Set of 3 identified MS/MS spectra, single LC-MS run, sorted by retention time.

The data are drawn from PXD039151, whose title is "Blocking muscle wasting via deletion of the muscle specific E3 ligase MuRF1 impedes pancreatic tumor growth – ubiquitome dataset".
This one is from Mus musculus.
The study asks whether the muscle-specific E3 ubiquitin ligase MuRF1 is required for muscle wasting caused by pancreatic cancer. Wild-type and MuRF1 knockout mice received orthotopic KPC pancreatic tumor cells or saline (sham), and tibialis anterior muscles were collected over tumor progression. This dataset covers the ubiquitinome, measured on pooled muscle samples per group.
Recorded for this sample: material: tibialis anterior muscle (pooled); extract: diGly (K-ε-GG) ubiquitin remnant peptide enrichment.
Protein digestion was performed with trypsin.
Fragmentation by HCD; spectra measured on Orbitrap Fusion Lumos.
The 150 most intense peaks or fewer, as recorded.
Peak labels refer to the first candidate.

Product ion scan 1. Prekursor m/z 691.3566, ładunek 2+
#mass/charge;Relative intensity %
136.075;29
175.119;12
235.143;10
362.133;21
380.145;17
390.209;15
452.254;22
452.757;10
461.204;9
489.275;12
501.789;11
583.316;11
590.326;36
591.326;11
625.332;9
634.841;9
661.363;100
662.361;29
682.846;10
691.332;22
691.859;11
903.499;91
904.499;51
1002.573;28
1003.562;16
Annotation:
ion	m/z
y1 +R	175.119
y3 +QS	390.209
y4 +V	489.275
y5 +T	590.326
y6 +A	661.363
y7 +K[+114.0429]	903.499
y7++	452.254
y8 +V	1002.573
y8++	501.789
y9++ +Y	583.316
b3 +ESY	380.145
b3-H2O	362.133
b4-H2O	461.204
precursor-NH3++	682.846
imm(Y)	136.075
y7++ isotope	452.757
y5 isotope	591.326
y6 isotope	662.361
y7 isotope	904.499
Peptide call: ESYVK[+114.0429]ATVQSR
P(correct): 99%
Mods: a diglycine remnant of ubiquitin on K5; Precursor error: -0.8 ppm; Intensity explained: 87%; Bonds covered: 8 of 10; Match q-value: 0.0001; Source protein: Myosin-4 (Myh4, Q5SX39); Position in protein: 45-55; Species: Mus musculus; Measured neutral mass: 1380.699 Da

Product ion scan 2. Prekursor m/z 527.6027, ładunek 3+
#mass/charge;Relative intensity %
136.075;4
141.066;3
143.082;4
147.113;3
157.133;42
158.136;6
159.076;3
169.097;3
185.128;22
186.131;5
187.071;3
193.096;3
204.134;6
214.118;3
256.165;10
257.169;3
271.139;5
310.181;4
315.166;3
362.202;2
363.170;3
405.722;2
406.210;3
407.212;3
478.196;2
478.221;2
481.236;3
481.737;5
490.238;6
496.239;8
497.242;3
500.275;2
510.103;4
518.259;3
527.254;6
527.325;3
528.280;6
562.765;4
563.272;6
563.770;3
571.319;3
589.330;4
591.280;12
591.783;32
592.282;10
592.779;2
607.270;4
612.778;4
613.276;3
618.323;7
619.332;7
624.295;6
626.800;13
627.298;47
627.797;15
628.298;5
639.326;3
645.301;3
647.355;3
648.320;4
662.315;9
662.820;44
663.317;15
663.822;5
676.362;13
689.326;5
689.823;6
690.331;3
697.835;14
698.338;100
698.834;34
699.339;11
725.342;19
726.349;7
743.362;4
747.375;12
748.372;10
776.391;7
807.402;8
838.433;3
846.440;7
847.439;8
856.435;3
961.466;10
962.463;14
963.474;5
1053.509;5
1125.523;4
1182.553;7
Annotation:
ion	m/z
y1 +K	147.113
y2 +G	204.134
y4 +YE	496.239
y5 +Q	624.295
y6 +T	725.342
y6++	363.170
y7 +L	838.433
y10 +GGT	1053.509
y11++ +K[+114.0429]	648.320
b2 +AD	187.071
b7	743.362
b8 +L	856.435
b12++	689.326
y3-H2O	315.166
y4-H2O	478.221
y5-NH3	607.270
y9-NH3++	490.238
y10-H2O++	518.259
y11-H2O++	639.326
a2	159.076
imm(Y)	136.075
y4 isotope	497.242
b12++ isotope	689.823
y6 isotope	726.349
Peptide call: ADVK[+114.0429]GGTLTQYEGK
P(correct): 90%
Mods: a diglycine remnant of ubiquitin on K4; Precursor error: +1.3 ppm; Intensity explained: 14%; Bonds covered: 9 of 13; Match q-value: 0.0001; Source protein: UTP--glucose-1-phosphate uridylyltransferase (Ugp2, Q91ZJ5); Position in protein: 288-301; Species: Mus musculus; Measured neutral mass: 1579.786 Da
Probably co-isolated: ALAAAGYDVEKNNSR [z=3] - b2 185.128, b3 256.165, b7 618.323, y6 747.375, y7 846.440, y8 961.466

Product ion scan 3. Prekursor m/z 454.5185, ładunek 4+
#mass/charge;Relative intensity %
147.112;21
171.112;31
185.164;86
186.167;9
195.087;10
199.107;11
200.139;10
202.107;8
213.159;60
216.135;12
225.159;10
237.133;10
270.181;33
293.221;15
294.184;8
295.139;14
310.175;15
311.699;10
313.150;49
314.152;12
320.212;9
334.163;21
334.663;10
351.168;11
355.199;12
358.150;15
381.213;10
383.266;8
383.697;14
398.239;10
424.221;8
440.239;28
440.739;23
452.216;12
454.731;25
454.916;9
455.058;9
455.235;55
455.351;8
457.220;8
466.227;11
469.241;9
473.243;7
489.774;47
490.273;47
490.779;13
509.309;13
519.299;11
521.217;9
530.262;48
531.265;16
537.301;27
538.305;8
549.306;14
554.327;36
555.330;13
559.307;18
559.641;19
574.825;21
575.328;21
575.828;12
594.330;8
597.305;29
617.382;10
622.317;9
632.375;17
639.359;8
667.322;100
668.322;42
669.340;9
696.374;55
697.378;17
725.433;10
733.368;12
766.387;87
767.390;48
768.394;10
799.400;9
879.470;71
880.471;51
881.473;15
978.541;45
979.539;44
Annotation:
ion	m/z
y1 +K	147.112
y2 +Y	310.175
y3 +Y	473.243
y4 +G	530.262
y5 +H	667.322
y5++	334.163
y6 +V	766.387
y6++	383.697
y7 +L	879.470
y7++	440.239
y8 +V	978.541
y8++	489.774
y10++ +GI	574.825
b5	554.327
b2-NH3	225.159
b5-NH3	537.301
int. LG	171.112
int. IV-CO	185.164
int. HG	195.087
int. PT	199.107
int. IV	213.159
int. VH	237.133
int. GIV	270.181
int. PTN-H2O	295.139
int. PTN	313.150
int. HGY	358.150
int. LGIV	383.266
int. NLGI	398.239
int. VHGY	457.220
int. HGYY	521.217
int. IV-CO isotope	186.167
int. PTN isotope	314.152
y5++ isotope	334.663
y7++ isotope	440.739
y8++ isotope	490.273
y8++ 2nd isotope	490.779
y4 isotope	531.265
b5-NH3 isotope	538.305
b5 isotope	555.330
y10++ isotope	575.328
y10++ 2nd isotope	575.828
y5 isotope	668.322
y6 isotope	767.390
y6 2nd isotope	768.394
y7 isotope	880.471
y7 2nd isotope	881.473
y8 isotope	979.539
Peptide call: LKPTNLGIVLVHGYYK
P(correct): 99%
Mods: none; Precursor error: -0.3 ppm; Intensity explained: 72%; Bonds covered: 10 of 15; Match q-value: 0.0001; Source protein: DNA topoisomerase 3-beta-1 (Top3b, Q9Z321); Position in protein: 535-550; Species: Mus musculus; Measured neutral mass: 1814.045 Da